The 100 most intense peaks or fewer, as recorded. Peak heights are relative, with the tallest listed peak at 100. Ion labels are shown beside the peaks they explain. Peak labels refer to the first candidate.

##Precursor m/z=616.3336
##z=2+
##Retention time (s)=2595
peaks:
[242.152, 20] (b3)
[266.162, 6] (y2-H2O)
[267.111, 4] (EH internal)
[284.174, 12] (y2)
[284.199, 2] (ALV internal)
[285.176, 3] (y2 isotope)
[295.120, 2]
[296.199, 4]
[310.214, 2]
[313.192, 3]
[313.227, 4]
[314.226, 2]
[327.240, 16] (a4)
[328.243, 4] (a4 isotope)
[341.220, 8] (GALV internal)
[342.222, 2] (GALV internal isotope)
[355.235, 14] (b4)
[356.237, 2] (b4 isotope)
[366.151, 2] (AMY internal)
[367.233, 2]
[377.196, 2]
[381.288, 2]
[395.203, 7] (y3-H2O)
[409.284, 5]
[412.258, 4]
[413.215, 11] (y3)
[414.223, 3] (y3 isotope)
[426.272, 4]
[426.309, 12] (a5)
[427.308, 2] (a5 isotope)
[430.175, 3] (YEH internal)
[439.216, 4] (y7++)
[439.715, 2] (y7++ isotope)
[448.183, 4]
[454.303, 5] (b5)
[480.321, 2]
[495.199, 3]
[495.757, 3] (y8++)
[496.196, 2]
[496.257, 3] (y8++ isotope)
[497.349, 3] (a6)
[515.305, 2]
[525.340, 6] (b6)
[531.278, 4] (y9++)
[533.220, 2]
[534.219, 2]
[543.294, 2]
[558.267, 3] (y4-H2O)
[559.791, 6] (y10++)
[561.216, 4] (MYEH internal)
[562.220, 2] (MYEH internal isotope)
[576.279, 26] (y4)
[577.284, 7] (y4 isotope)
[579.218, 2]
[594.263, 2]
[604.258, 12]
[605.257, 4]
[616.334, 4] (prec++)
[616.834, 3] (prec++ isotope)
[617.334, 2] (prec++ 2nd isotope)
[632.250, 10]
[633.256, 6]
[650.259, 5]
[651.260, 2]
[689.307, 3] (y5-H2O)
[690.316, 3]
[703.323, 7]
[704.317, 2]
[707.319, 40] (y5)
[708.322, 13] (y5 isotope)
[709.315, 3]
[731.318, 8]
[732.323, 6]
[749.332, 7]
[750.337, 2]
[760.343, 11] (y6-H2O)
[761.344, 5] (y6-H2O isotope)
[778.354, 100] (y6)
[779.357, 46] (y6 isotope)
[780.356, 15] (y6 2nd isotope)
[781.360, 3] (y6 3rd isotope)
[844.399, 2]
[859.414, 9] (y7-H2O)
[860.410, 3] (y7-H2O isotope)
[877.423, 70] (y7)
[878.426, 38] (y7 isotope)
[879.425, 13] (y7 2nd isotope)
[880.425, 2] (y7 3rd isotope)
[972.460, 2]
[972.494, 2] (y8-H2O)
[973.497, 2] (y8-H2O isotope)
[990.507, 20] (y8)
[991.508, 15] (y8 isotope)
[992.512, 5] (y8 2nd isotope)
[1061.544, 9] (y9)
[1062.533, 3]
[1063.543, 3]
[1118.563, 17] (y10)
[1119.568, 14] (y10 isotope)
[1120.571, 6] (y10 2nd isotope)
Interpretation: LGALVAMYEHK (prob. 0.99)
Modified residues: none | Chemical formula: C56H90N14O15S | Monoisotopic mass: 1230.6431 Da | Precursor mass error: +7.8 ppm | Share of listed intensity explained: 83% | Bond coverage: 9 of 10 | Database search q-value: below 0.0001 | Protein: Glucose-6-phosphate isomerase (GPI, P06744) | Location: 487-497 | Measured neutral mass: 1230.653 Da | Residues the ladder does not order: H10-K11

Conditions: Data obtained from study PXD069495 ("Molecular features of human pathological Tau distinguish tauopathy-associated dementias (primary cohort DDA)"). Sampled organism(s): Homo sapiens. Experimental condition: material: cerebral cortex; clinical group: chronic traumatic encephalopathy; extract: sarkosyl-insoluble fraction. Digest: trypsin. The experiment used timsTOF Pro as its mass spectrometer.